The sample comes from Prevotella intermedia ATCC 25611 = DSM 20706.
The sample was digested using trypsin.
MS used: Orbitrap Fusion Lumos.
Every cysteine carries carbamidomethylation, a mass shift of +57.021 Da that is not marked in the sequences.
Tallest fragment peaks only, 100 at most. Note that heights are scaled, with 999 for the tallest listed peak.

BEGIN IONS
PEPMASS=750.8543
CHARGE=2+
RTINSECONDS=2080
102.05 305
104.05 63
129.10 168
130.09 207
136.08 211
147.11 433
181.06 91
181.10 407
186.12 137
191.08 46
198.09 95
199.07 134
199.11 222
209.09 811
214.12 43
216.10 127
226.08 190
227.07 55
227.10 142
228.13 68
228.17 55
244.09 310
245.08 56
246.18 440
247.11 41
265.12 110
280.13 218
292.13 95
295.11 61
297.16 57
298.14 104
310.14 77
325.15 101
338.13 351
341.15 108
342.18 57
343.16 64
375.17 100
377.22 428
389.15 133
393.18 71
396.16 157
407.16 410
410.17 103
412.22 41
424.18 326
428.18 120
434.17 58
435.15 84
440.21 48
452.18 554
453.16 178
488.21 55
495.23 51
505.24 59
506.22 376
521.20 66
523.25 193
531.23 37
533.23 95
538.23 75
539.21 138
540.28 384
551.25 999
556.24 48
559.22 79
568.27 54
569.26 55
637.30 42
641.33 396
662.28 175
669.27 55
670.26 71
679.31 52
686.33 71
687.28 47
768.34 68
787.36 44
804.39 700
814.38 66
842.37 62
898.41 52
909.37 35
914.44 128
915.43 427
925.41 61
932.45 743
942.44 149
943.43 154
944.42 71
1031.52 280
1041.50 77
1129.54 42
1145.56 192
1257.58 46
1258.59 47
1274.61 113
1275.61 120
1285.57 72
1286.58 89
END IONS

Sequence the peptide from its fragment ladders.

The uncharged mass of the precursor at m/z 750.8543 (2+) is 1499.694 Da.

y-ion ladder, read starting at the C-terminus, from H2O plus a proton (19.018):
y1 147.11: +128.09 = K
y2 246.18: +99.07 = V
y3 377.22: +131.04 = M
y4 540.28: +163.06 = Y
y5 641.33: +101.05 = T
y6 804.39: +163.06 = Y
y7 932.45: +128.06 = Q
y8 1031.52: +99.07 = V
y9 1145.56: +114.04 = N
y10 1274.61: +129.05 = E
Beyond the last y ion, up to the whole peptide (MH+): 226.09 = tentatively E + P, order unknown

b ladder (N-terminus first), start = proton (1.007):
b2 227.10: +226.09 = tentatively E + P, order unknown
b(n) 569.26: +342.16 = an unresolved gap

Partial sequence: <gap 226.09>ENVQYTYMVK.

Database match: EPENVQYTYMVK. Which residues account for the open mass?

226.09 Da is EP, whose residues add up to 226.095.
Total: 1499.697 Da calculated, 1499.694 Da from the precursor.

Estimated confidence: secure
Fragment ions: 551.25: b5-H2O+, 209.09: b2-H2O+, 932.45: y7+, 804.39: y6+, 452.18: b4-H2O+, 246.18: y2+, 147.11: y1+, 377.22: y3+, 915.43: y7-NH3+, 641.33: y5+, 540.28: y4+, 338.13: b3-H2O+, 244.09: int(EN), 102.05: a1+, 1031.52: y8+, 199.11: a2+, 136.08: imm Y, 130.09: y1-NH3+, 1145.56: y9+, 226.08: int(EN-H2O), 453.16: b4-NH3+, 129.10: y1-H2O+, 396.16: int(TYM), 227.10: b2+, 186.12: int(NV-CO), 914.44: y7-H2O+, 216.10: int(EN-CO), 1275.61: y10+ M+1, 428.18: int(YTY), 1274.61: y10+, 265.12: int(YT), 341.15: int(PEN), 410.17: int(YTY-H2O), 325.15: int(ENV-H2O), 375.17: int(QYT-H2O), 292.13: int(QY), 559.22: int(YTYM), 393.18: int(QYT), 686.33: y11++, 228.13: int(VQ), 343.16: int(ENV), 104.05: imm M, 842.37: b7-H2O+, 295.11: int(YM), 505.24: int(NVQY), 342.18: int(NVQ), 569.26: b5+, 228.17: y2-H2O+, 568.27: int(PENVQ), 679.31: b6-H2O+, 495.23: int(TYMV), 556.24: int(QYTY), 440.21: int(PENV), 1258.59: y10-NH3+ M+1, 1257.58: y10-NH3+, 214.12: int(NV), 247.11: int(YT-H2O)